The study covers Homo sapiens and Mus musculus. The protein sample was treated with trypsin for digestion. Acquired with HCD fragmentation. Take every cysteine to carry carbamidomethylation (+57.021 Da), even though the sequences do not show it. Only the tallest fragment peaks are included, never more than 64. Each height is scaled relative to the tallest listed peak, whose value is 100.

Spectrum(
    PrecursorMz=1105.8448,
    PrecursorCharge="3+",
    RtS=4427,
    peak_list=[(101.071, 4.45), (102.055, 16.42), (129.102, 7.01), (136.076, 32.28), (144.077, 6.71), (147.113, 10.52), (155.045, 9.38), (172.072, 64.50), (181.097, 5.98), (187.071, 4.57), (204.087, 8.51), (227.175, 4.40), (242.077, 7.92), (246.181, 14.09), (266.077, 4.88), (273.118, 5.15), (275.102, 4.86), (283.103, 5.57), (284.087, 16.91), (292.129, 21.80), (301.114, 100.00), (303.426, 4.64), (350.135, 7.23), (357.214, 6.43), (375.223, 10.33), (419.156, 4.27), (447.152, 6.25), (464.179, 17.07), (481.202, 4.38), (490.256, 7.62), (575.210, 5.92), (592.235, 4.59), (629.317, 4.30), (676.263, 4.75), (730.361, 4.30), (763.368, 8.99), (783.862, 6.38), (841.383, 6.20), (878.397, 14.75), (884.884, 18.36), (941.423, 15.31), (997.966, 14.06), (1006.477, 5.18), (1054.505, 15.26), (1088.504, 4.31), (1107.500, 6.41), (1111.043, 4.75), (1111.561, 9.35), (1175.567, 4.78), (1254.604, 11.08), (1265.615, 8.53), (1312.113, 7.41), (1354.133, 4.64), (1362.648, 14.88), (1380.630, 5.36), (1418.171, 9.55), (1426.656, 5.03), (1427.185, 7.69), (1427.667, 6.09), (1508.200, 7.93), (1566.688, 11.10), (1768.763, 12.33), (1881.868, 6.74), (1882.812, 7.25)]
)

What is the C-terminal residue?
It is lysine (K).

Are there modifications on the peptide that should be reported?
No, none to report.

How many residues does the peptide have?
Peptide length = 30 residues.

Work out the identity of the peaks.
  147.113 y1
  246.181 y2
  375.223 y3
  490.256 y4
  763.368 y6
  878.397 y7
  1006.477 y8
  1265.615 y11
  1380.630 y12
  1566.688 y14
  783.862 y14^2
  1768.763 y16
  884.884 y16^2
  1881.868 y17
  941.423 y17^2
  997.966 y18^2
  1054.505 y19^2
  1111.043 y20^2
  1175.567 y21^2
  1254.604 y23^2
  1312.113 y24^2
  1362.648 y25^2
  1426.656 y26^2
  1508.200 y27^2
  172.072 b2
  301.114 b3
  464.179 b4
  592.235 b5
  129.102 y1-18
  357.214 y3-18
  1354.133 y25-17^2
  1418.171 y26-17^2
  155.045 b2-17
  283.103 b3-18
  284.087 b3-17
  447.152 b4-17
  575.210 b5-17
  676.263 b6-17
  144.077 a2
  273.118 a3
  187.071 internal-GE
  227.175 internal-IL
  292.129 internal-YQ
  350.135 internal-GEY
  101.071 imm. Q
  102.055 imm. E
  136.076 imm. Y

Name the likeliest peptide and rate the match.
  NGEYQTDGTEILLLSDGEDSTAKDCIDEVK | very strong, 99%

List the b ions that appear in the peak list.
b2, b3, b4 and b5.

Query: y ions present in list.
y1, y2, y3, y4, y6, y7, y8, y11, y12, y14, y16, y17, y18, y19, y20, y21, y23, y24, y25, y26 and y27.

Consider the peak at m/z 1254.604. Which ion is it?
m/z 1254.604 is y23^2: the last 23 residues (GTEILLLSDGEDSTAKDCIDEVK), charge 2+.